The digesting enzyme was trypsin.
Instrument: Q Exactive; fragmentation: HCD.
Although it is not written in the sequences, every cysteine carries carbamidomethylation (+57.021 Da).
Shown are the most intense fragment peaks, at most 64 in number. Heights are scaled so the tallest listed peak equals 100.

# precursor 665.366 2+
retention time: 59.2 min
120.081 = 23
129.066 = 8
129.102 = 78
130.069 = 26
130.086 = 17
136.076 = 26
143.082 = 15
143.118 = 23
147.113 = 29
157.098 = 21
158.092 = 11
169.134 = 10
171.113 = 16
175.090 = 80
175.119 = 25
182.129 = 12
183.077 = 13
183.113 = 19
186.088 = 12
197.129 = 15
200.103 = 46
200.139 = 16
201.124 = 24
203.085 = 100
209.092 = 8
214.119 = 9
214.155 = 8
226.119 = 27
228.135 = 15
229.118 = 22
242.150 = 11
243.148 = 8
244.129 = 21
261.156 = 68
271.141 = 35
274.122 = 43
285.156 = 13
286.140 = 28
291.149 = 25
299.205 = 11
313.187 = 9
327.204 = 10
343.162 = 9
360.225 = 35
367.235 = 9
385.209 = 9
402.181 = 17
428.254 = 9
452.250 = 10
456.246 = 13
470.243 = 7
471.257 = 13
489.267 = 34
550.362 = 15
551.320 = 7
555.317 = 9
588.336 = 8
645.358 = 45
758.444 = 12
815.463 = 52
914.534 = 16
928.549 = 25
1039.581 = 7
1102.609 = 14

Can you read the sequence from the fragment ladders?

The precursor sits at m/z 665.366 with charge 2+, so the neutral mass is 1328.717 Da.

y series from the C-terminal end, starting value H2O + H+ (19.018):
y1 147.113: +128.095 = K
y2 261.156: +114.043 = N
y3 360.225: +99.069 = V
y4 489.267: +129.042 = E
y5 588.336: +99.069 = V
y6 645.358: +57.022 = G
y7 758.444: +113.086 = L/I
y8 815.463: +57.019 = G
y9 928.549: +113.086 = L/I
Remainder from the last y ion to MH+: 401.18 = a gap (residues unknown)

In the b series, reading runs from the N-terminus and begins at a proton (1.007):
b2 203.085: +202.078 = a gap that could be A + M, or D + S, or T + T
b3 274.122: +71.037 = A
b4 402.181: +128.059 = Q

So far the sequence reads (202.078 Da)AQLGLGVEVNK, with masses in place of the unread parts. Read L as L or I.

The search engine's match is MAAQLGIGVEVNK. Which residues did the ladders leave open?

MA accounts for the 202.078 gap (calc. 202.078).
Total: 1328.712 Da calculated, 1328.717 Da from the precursor.

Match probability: 99%
Ions assigned: b2 at 203.085 | a2 at 175.090 | y1-H2O at 129.102 | y2 at 261.156 | y8 at 815.463 | int(AQ) at 200.103 | y6 at 645.358 | b3 at 274.122 | int(AAQ) at 271.141 | y3 at 360.225 | y4 at 489.267 | y1 at 147.113 | int(GVE) at 286.140 | y9 at 928.549 | int(VE-CO) at 201.124 | int(LG-CO) at 143.118 | int(VE) at 229.118 | int(GV) at 157.098 | y2-NH3 at 244.129 | b4 at 402.181 | y1-NH3 at 130.086 | int(LG) at 171.113 | int(GIG) at 228.135 | int(AA) at 143.082 | y4-H2O at 471.257 | y7 at 758.444 | int(QL) at 242.150 | int(GIGV) at 327.204 | y11-H2O++ at 555.317 | int(GVEV) at 385.209 | int(AQL) at 313.187 | int(EVN) at 343.162 | int(VN) at 214.119 | y5 at 588.336 | int(QL-CO) at 214.155 | y2-H2O at 243.148 | y10-NH3 at 1039.581